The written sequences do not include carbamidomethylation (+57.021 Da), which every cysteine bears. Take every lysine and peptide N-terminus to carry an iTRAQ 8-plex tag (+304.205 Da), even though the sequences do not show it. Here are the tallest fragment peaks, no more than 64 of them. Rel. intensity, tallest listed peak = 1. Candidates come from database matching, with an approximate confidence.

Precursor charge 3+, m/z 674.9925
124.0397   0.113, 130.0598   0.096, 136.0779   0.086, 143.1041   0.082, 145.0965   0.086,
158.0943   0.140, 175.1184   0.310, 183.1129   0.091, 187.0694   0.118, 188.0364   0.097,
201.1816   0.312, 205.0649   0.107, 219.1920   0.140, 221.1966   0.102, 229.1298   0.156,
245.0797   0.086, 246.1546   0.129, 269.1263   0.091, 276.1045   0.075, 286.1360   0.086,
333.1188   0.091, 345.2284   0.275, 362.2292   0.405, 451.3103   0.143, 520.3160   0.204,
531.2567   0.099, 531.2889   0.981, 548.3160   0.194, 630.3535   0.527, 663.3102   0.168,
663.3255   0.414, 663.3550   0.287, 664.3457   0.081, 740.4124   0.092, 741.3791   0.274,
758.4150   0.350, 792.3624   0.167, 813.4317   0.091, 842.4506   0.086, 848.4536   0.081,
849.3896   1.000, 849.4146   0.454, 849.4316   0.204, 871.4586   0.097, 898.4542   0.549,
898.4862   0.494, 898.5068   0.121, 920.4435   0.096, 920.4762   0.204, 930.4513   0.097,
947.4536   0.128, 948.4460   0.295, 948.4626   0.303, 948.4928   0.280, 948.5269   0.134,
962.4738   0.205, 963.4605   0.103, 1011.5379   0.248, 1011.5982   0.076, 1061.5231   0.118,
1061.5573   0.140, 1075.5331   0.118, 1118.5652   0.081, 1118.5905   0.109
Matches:
1. GWDEGVLGM[Oxidation]QVGEVAR 0.99
Error: -29.2 ppm
Explained intensity: 55%
Backbone bonds with an ion: 14 of 15
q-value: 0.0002
Precursor neutral mass: 2021.956 Da
Peak annotations: 175.1184: y1; 246.1546: y2; 345.2284: y3; 531.2889: y5; 630.3535: y6; 758.4150: y7; 962.4738: y9; 1075.5331: y10; 362.2292: b1; 548.3160: b2; 663.3550: b3; 792.3624: b4; 849.4146: b5; 948.4626: b6; 1061.5573: b7; 1118.5905: b8; 158.0943: y1-NH3; 229.1298: y2-NH3; 740.4124: y7-H2O; 741.3791: y7-NH3; 898.4862: y9-CH4SO; 930.4513: b6-H2O; 520.3160: a2; 920.4762: a6; 187.0694: internal EG; 205.0649: internal GM[Oxidation]; 245.0797: internal DE; 276.1045: internal M[Oxidation]Q; 286.1360: internal EGV; 333.1188: internal GM[Oxidation]Q

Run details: The sample was sourced from Arachis hypogaea. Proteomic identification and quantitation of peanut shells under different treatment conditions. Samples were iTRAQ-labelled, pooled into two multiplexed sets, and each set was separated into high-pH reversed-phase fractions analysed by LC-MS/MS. Conditions of this sample: run type: fraction series; material: shell; extract: high-pH reversed-phase peptide fraction; itraq channels: mixed treatment conditions. Protease: trypsin. Spectra were acquired on TripleTOF 5600.